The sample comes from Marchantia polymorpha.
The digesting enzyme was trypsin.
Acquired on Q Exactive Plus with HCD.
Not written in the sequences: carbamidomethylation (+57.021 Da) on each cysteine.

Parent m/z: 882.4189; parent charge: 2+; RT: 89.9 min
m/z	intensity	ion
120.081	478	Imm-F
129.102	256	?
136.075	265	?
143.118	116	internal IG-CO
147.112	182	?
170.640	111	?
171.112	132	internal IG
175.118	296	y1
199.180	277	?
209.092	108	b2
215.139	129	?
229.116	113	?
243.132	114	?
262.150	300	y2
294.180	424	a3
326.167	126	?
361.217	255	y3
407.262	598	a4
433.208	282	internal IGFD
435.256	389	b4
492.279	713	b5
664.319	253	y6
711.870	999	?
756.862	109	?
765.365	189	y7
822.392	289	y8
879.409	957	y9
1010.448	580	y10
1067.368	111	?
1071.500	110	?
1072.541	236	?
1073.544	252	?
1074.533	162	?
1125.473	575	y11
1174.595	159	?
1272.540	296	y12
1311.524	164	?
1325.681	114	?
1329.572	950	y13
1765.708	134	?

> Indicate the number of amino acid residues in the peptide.
It contains 17 residues.

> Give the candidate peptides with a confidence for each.
(pyro)-QPIIGFDMGGTSTDVSR
Probability: 99%

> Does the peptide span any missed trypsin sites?
Missed cleavages: none.